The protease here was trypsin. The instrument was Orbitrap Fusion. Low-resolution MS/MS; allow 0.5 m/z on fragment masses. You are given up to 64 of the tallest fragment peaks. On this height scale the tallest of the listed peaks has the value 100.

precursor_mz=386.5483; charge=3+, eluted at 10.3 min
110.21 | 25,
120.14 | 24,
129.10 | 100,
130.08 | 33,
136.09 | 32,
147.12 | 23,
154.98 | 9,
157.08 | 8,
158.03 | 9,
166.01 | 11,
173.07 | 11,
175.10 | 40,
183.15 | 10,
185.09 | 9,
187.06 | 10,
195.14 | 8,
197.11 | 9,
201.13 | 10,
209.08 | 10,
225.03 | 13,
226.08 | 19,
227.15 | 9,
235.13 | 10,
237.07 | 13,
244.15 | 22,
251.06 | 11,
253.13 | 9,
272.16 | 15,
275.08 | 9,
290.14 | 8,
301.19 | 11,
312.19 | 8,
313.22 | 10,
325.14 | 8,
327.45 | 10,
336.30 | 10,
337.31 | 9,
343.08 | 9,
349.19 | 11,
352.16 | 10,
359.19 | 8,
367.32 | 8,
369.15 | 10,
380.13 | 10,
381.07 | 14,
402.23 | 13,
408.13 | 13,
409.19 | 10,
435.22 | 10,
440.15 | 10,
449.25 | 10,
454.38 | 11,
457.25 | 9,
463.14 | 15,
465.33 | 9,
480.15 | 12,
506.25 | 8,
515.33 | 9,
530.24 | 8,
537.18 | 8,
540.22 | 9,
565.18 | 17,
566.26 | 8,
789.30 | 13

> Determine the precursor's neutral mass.
The calculation (m/z − 1.00728) × 3 returns 1156.623 Da.

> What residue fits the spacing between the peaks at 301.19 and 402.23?
The match is threonine (T): gap 101.04, residue mass 101.05.

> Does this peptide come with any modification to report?
No.

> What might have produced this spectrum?
KVDHIYTGPK
How sure: almost certain
Alternatives: none

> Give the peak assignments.
  147.12 y1
  244.15 y2
  301.19 y3
  402.23 y4
  408.13 y7²⁺
  515.33 y9²⁺
  129.10 y1-H2O
  325.14 b3-H2O
  506.25 b9²⁺ or y9-H2O²⁺
  136.09 imm. Y

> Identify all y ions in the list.
y1, y2, y3, y4, y7 and y9.

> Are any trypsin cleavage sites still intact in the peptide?
Missed cleavages: 1; C-terminal to K1.